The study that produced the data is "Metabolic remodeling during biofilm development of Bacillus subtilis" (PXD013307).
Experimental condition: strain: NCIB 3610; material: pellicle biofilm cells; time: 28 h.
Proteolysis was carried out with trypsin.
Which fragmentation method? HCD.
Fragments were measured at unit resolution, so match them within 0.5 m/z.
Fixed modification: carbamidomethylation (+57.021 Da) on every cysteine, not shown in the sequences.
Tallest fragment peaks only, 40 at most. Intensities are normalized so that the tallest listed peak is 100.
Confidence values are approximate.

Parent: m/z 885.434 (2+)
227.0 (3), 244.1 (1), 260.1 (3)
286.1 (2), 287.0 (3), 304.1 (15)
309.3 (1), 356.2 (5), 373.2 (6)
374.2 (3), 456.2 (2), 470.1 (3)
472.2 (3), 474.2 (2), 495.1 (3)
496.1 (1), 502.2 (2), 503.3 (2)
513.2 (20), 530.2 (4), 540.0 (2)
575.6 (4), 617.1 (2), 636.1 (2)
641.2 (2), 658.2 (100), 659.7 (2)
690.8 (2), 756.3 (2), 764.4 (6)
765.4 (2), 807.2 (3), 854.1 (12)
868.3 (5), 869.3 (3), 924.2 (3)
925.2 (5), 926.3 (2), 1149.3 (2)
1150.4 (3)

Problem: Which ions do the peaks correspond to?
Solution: y2 +IK = 260.1; y4 +TL = 474.2; b2 +SR = 244.1; b4 +EV = 472.2; b6 +YE = 764.4; b7 +C = 924.2; b10 +PGA = 1149.3; b2-NH3 = 227.0; b6 isotope = 765.4

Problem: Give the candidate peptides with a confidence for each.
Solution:
* SREVYECPGAM(ox)TLIK (99%)

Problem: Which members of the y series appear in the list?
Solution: y2 and y4.

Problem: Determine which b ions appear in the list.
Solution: b2, b4, b6, b7 and b10.

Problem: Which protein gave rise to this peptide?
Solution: Argininosuccinate synthase (argG, O34347), residues 268 to 282.

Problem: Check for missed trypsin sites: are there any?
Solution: The missed-cleavage count is 1, with no cut after R2.